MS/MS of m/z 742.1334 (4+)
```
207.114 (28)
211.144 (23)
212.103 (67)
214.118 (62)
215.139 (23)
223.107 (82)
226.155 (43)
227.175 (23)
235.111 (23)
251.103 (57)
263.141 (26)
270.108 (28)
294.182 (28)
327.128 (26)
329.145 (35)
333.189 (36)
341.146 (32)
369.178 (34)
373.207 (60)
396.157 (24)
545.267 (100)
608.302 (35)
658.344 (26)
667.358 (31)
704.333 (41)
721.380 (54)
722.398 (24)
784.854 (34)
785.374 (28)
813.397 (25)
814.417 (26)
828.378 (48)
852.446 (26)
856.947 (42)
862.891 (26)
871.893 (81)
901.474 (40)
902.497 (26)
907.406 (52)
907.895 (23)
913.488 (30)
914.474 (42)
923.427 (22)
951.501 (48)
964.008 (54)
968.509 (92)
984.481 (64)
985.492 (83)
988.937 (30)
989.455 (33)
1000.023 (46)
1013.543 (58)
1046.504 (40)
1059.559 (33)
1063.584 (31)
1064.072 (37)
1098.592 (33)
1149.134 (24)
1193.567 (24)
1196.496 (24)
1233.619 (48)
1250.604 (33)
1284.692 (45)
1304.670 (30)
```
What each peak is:
mz,ion
214.118,b2
327.128,int DPN
329.145,b3
333.189,y3
341.146,int PNE
373.207,int TIGT
545.267,y5
658.344,y6
721.380,y14 2+
856.947,y17 2+
913.488,y18 2+
923.427,b9-NH3
951.501,y9-NH3
964.008,y19 2+
968.509,y9
1013.543,y20 2+
1098.592,y22 2+
1149.134,y23 2+
1233.619,y12
1304.670,y13
ID: NVDPNETAVVTIGTLHAGHAPNVIPDSAR
Confidence: near certain, 99%
Other possibilities: none found
Elemental formula: C127H205N39O43 | Backbone bonds with an ion: 15 of 28 | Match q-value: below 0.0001 | Neutral mass: 2964.504 Da | Residues the ladder does not order: N1-V2, P4-E6, A8-V9, G13-L15, G18-A20, P21-V23, P25-D26, S27-R29
Likely co-fragmented peptide: YSYASSGTC(+57.02)GFGHMLGEQFK [z=3] - b2 251.103, y2 294.182, y5 608.302, y9 1046.504, y10 1193.567, y11 1250.604

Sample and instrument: Sample species: Cupriavidus metallidurans CH34. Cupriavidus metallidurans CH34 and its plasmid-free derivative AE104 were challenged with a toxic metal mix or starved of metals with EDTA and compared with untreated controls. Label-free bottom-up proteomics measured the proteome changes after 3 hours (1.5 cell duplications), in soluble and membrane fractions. The sample: medium: Tris-buffered mineral salt medium with sodium gluconate. Protein cleavage by trypsin. MS instrument: Orbitrap Exploris 480 | fragmentation: HCD.